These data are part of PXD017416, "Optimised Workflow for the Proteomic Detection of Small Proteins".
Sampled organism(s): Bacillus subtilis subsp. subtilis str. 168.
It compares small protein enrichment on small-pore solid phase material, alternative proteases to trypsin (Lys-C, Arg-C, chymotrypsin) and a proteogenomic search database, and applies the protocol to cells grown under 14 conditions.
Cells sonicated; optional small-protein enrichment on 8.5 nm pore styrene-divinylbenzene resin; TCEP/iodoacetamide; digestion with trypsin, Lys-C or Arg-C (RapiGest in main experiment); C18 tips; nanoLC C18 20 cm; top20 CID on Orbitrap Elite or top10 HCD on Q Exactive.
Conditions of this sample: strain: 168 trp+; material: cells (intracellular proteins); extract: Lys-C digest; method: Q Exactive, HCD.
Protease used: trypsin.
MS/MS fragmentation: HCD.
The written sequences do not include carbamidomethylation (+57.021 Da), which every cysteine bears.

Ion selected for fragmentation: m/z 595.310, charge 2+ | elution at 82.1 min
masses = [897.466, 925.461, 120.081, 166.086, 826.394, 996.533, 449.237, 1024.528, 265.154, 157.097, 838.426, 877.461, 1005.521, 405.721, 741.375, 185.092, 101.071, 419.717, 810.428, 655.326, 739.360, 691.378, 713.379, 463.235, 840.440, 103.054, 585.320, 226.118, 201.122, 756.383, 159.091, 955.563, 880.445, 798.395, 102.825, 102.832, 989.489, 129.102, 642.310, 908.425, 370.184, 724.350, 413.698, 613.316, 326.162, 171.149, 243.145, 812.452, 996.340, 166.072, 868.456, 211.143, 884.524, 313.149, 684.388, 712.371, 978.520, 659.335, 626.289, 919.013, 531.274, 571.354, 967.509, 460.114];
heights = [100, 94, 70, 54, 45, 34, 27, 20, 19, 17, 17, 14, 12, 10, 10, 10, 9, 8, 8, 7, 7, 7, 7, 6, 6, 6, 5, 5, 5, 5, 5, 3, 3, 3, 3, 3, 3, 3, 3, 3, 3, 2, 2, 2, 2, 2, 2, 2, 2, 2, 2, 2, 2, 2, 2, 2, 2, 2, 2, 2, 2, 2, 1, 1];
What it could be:
1) SPQWRGGGVVF - 99%
Formula: C55H80N16O14 | Monoisotopic mass: 1188.6040 Da | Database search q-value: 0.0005 | Source protein: Large ribosomal subunit protein uL4 (rplD, P42921) | Organism: Bacillus subtilis | Neutral mass: 1188.605 Da | Cleavage: one end was not made by the enzyme | Order taken from the database: S1-P2
Annotated peaks: 166.086 y1 | 265.154 y2 | 691.378 y7 | 877.461 y8 | 1005.521 y9 | 185.092 b2 | 313.149 b3 | 655.326 b5 | 826.394 b8 | 413.698 b8 2+ | 925.461 b9 | 463.235 b9 2+ | 1024.528 b10 | 908.425 b9-NH3 | 157.097 a2 | 798.395 a8 | 897.466 a9 | 996.533 a10 | 226.118 internal PQ | 101.071 immonium Q | 120.081 immonium F | 159.091 immonium W